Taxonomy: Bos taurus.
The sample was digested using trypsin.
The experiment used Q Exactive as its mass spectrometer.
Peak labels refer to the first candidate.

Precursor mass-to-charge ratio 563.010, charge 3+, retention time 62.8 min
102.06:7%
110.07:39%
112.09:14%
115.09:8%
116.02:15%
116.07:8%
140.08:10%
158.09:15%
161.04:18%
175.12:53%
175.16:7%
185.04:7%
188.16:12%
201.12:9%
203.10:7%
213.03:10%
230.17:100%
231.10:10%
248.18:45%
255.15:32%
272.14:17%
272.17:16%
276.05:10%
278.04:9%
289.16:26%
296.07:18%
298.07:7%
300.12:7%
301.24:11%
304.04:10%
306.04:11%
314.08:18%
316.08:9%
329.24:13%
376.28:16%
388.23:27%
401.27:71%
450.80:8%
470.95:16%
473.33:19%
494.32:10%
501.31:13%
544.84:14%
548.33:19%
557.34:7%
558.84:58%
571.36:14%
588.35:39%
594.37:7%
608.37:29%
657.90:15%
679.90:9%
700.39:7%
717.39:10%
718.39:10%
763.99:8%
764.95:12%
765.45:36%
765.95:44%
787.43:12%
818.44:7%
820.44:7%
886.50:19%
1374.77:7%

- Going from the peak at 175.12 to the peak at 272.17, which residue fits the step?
  The distance between the peaks is 97.05, which fits the residue mass of proline (P), 97.05.

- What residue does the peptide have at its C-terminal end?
  The residue is arginine (R).

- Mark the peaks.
  - y1 +R, 175.12
- y2 +P, 272.17
- y5 +VVT, 571.36
- y6 +E, 700.39
- y7 +S, 787.43
- y8 +V, 886.50
- y10++ +K[TMT6plex]D, 679.90
- b1 +[TMT6plex]-V, 329.24
- b3++ +K[TMT6plex]D, 401.27
- b4++ +V, 450.80
- b5++ +S, 494.32
- b6++ +E, 558.84
- b7++ +V, 608.37
- b8++ +V, 657.90
- y1-NH3, 158.09
- y2-NH3, 255.15
- a1, 301.24
- immonium E, 102.06
- immonium R-NH3, 112.09
- whole tag, 230.17

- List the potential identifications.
  [TMT6plex]-VK[TMT6plex]DVSEVVTPR
Match probability: 0.99